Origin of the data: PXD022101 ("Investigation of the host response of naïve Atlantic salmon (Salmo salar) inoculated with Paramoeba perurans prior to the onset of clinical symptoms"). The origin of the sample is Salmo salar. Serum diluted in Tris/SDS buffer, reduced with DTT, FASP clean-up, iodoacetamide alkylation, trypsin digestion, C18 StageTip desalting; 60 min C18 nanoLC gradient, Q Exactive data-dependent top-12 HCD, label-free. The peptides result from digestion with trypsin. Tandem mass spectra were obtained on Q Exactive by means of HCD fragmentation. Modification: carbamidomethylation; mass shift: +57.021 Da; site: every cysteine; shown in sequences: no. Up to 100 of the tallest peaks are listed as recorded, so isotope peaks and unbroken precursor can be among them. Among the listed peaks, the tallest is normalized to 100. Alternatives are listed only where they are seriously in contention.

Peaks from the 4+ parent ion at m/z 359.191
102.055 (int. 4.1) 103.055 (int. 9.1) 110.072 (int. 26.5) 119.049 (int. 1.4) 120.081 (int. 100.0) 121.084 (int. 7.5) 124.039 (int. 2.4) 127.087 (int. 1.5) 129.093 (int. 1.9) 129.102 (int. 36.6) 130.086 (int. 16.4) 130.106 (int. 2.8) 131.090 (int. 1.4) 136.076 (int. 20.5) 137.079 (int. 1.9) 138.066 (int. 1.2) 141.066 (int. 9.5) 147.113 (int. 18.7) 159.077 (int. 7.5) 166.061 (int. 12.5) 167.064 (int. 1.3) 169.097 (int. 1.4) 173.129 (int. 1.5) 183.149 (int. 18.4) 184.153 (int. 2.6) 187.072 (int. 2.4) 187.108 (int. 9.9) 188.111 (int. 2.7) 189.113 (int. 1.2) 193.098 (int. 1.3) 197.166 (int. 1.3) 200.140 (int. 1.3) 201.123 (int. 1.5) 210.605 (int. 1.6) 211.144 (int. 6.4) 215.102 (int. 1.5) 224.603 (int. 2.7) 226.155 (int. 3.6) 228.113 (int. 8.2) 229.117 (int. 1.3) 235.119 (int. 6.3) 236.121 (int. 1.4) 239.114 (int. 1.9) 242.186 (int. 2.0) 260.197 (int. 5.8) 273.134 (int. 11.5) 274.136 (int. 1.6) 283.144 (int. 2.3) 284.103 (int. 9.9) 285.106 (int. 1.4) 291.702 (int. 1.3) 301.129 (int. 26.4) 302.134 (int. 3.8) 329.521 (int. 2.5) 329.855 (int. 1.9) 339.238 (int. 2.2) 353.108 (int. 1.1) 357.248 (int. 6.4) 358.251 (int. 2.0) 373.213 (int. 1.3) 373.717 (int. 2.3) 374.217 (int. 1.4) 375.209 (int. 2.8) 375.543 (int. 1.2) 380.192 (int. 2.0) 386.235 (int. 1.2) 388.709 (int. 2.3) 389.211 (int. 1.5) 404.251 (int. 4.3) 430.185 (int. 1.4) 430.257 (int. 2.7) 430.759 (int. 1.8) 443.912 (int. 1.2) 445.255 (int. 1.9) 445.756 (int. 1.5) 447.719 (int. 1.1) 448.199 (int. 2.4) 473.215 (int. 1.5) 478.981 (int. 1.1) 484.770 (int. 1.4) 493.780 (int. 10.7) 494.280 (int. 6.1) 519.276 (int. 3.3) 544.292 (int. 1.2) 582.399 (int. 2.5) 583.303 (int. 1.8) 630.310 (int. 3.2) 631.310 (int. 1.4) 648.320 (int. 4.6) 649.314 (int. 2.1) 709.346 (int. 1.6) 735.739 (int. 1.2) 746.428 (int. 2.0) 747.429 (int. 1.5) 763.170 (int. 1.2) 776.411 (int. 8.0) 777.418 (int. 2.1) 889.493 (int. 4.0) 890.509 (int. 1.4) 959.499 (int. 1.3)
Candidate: FYHPLKEDGSLK 99%
Mods: none; Formula: C67H100N16O19; Calculated monoisotopic mass: 1432.7351 Da; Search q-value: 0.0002; Source protein: LOW QUALITY PROTEIN: complement C3 (LOC106586139, A0A1S3PMF1); Species: Salmo salar; Measured neutral mass: 1432.735 Da; Order not fixed by the main ion series: F1-Y2, G9-S10
Fragment matches: {"147.11": "y1", "260.20": "y2", "404.25": "y4", "519.28": "y5", "648.32": "y6", "776.41": "y7", "388.71": "y7(2+)", "889.49": "y8", "445.26": "y8(2+)", "493.78": "y9(2+)", "329.52": "y9(3+)", "375.21": "y10(3+)", "448.20": "b3", "224.60": "b3(2+)", "129.10": "y1-18", "130.09": "y1-17", "242.19": "y2-18", "630.31": "y6-18", "484.77": "y9-18(2+)", "430.19": "b3-18", "283.14": "a2", "173.13": "SL-28 internal", "183.15": "PL-28 internal", "201.12": "SL internal", "211.14": "PL internal", "235.12": "HP internal", "273.13": "YH-28 internal", "301.13": "YH internal", "339.24": "PLK internal", "102.06": "Imm-E", "110.07": "Imm-H", "120.08": "Imm-F", "136.08": "Imm-Y", "121.08": "Imm-F+i", "130.11": "y1-18+i", "131.09": "y1-17+i", "137.08": "Imm-Y+i", "184.15": "PL-28 internal+i", "236.12": "HP internal+i", "274.14": "YH-28 internal+i", "302.13": "YH internal+i", "329.86": "y9(3+)+i", "375.54": "y10(3+)+i", "389.21": "y7(2+)+i", "445.76": "y8(2+)+i", "494.28": "y9(2+)+i", "631.31": "y6-18+i", "777.42": "y7+i"}